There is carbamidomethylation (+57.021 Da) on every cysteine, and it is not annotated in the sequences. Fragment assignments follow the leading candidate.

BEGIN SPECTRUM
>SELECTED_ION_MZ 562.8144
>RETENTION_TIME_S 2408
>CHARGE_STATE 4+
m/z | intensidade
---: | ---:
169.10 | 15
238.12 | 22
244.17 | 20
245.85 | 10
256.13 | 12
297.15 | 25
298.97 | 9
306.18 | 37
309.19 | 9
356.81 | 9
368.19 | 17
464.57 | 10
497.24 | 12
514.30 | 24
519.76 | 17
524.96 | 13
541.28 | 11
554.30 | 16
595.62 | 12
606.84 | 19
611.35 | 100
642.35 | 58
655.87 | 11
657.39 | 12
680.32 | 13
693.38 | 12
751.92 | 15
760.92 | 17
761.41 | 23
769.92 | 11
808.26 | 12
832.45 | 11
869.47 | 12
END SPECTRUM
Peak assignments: y2 +PK (244.17); y6 (611.35); y6^2 (306.18); y12^2 (554.30); b5 (514.30); b6 +Q (642.35); b12^2 (606.84); b16^2 (769.92); b16-H2O^2 (760.92); b16-NH3^2 (761.41); internal AP (169.10); internal PAS-H2O (238.12); internal PAS (256.13); internal PAQ (297.15); internal PAQA (368.19)
Ranked matches:
1. AKAKDQTKAQAAAPASVPAQAPK: fairly confident, 90%
Molecular formula: C97H166N30O31
Error: -2.2 ppm
Backbone bonds with an ion: 7 of 22
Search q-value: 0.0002
From protein: Large ribosomal subunit protein eL29 (RPL29, P47914)
Location: 127-149

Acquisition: Species listed for the study: Homo sapiens and Mus musculus. The peptides result from digestion with trypsin. The instrument in this experiment was Q Exactive.